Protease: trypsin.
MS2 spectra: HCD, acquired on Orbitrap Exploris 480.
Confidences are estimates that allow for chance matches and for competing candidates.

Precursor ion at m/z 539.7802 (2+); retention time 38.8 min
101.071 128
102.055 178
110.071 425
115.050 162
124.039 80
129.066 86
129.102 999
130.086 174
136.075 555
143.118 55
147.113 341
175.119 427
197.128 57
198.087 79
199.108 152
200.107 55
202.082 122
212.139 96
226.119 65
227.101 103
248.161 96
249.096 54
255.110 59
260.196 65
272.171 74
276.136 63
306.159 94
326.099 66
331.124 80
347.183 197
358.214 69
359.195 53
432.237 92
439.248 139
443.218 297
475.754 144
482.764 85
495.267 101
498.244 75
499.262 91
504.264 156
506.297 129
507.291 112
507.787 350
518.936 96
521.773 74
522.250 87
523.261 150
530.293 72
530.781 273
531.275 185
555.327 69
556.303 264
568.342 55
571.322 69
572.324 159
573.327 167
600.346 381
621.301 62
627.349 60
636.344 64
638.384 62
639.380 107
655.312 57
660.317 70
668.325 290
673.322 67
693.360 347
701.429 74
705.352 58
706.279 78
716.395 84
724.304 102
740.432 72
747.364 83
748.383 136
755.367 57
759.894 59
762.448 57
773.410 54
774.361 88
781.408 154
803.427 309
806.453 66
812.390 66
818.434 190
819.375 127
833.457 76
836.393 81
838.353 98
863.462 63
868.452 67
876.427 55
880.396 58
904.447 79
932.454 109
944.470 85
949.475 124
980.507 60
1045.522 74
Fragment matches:
- y1, 175.119
- H immonium, 110.071
- y5, 693.360
- y3, 443.218
- prec-H2O^2, 530.781
- y4, 556.303
- y5^2, 347.183
- y9^2, 504.264
- b6, 523.261
- y8^2, 475.754
- a2, 101.071
- internal GSG, 202.082
- a6, 495.267
- y2, 306.159
- y7^2, 432.237
- b2, 129.066
- b9, 904.447
- b3-H2O, 198.087
- y6, 806.453
- b7, 636.344
- y7, 863.462
- b4-H2O, 255.110
- b8, 773.410
Leading candidate: AGSGLHIHMR
ID confidence: 99%
Modifications: none; Molecular formula: C45H75N17O12S; Precursor mass error: -4.0 ppm; Intensity explained: 28%; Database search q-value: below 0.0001; Observed mass: 1077.546 Da
Likely co-fragmented peptide: GGGSANKTYLYQETK [z=3] - b2 115.050, y1 147.113, y2 248.161, y5 668.325, b8 673.322, y6 781.408, b9 836.393, y7 944.470, b10 949.475, y8 1045.522